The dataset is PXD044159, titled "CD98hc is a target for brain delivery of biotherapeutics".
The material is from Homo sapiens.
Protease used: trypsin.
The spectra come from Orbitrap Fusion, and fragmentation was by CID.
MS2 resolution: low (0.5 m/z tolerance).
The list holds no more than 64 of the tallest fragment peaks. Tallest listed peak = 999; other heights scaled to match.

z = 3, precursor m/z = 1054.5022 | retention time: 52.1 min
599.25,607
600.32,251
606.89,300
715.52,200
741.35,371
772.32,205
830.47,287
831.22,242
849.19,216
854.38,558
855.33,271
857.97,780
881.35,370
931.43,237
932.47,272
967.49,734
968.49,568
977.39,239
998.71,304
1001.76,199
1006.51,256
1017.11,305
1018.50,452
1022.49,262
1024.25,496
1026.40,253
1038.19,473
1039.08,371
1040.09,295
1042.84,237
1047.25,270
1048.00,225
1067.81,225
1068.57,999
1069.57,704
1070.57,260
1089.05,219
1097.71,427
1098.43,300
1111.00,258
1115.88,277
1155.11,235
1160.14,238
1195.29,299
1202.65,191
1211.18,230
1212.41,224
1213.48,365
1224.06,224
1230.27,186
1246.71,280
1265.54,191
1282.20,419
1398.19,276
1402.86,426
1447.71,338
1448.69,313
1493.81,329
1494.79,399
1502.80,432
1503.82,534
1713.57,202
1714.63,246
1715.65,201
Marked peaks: 932.47 -> y9, 1213.48 -> y12 +GSH, 1714.63 -> y16, 857.97 -> y16²⁺, 998.71 -> y19²⁺ +PAN, 1097.71 -> y21²⁺ +TP, 1211.18 -> y23²⁺ +LI, 1398.19 -> y26²⁺ +TC[Carbamidomethyl]I, 741.35 -> b4, 854.38 -> b5 +L, 967.49 -> b6 +I, 1068.57 -> b7 +T, 1447.71 -> b11, 1115.88 -> b18²⁺, 1089.05 -> y21-H2O²⁺, 1047.25 -> b17²⁺ or y20²⁺, 855.33 -> b5 13C, 968.49 -> b6 13C, 1069.57 -> b7 13C, 1448.69 -> b11 13C, 1715.65 -> y16 13C
Top hit: [TMT6plex]-HTC[Carbamidomethyl]ILITPPANPC[Carbamidomethyl]EDGSHTC[Carbamidomethyl]APAGQ[Deamidated]AR (less likely); or [TMT6plex]-HTC[Carbamidomethyl]ILITPPANPC[Carbamidomethyl]EDGSHTC[Carbamidomethyl]APAGQAR via the M+1 peak (less likely); or [TMT6plex]-HTC[Carbamidomethyl]ILITPPAN[Deamidated]PC[Carbamidomethyl]EDGSHTC[Carbamidomethyl]APAGQAR (less likely)
Observed mass: 3160.485 Da